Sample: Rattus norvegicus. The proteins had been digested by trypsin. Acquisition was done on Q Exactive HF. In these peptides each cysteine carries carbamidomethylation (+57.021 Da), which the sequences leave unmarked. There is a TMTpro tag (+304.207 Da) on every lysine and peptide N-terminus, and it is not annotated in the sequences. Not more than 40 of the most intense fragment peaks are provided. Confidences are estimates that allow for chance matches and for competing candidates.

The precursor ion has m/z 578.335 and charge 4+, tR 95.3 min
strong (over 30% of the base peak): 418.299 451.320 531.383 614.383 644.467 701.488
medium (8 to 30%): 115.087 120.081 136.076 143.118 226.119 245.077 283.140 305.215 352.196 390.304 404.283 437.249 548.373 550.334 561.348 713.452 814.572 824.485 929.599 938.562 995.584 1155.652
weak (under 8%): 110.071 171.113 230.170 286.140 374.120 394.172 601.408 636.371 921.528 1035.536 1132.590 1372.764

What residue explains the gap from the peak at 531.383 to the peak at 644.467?
Spacing 113.084 -> leucine or isoleucine (L/I), residue mass 113.084.

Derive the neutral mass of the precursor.
It comes to 2309.311 Da, via (m/z − 1.00728) × 4.

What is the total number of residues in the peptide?
Length: 15 residues.

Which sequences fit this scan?
ILIGIDEEQGPQVYK
Match probability: 99%
Close rivals: none found

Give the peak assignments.
451.320 = y1 | 614.383 = y2 | 713.452 = y3 | 938.562 = y5 | 995.584 = y6 | 418.299 = b1 | 531.383 = b2 | 644.467 = b3 | 701.488 = b4 | 814.572 = b5 | 929.599 = b6 | 1372.764 = b10 | 824.485 = y4-NH3 | 390.304 = a1 | 143.118 = internal IG-CO | 171.113 = internal IG | 226.119 = internal PQ | 245.077 = internal DE | 283.140 = internal QGP | 286.140 = internal GID | 374.120 = internal DEE | 136.076 = Y immonium | 305.215 = cleaved tag

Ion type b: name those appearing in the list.
b1, b2, b3, b4, b5, b6 and b10.